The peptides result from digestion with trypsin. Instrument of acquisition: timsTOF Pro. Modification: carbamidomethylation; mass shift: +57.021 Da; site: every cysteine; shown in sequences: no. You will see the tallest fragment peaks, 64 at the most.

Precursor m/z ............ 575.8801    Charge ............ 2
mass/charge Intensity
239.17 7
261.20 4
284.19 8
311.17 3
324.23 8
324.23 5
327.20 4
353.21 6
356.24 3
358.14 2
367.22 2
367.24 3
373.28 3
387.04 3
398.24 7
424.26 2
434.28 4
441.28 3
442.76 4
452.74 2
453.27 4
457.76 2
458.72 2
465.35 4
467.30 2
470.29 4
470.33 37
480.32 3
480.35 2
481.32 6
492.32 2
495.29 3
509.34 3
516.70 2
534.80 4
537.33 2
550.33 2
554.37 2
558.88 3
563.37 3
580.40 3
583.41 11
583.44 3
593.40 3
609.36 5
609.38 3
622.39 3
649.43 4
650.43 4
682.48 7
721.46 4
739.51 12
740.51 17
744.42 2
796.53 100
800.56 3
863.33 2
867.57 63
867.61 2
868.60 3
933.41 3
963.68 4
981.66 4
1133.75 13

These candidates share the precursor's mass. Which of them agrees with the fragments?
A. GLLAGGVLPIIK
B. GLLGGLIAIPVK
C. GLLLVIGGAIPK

Candidate A: GLLAGGVLPIIK.

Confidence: 0.99
Peak labels:
mz,ion
796.53,y8
867.57,y9
470.33,y4
739.51,y7
583.41,y5
284.19,b3
324.23,LPI internal
682.48,y6
327.20,GGVL internal
434.28,y9++
373.28,y3
550.33,b7-H2O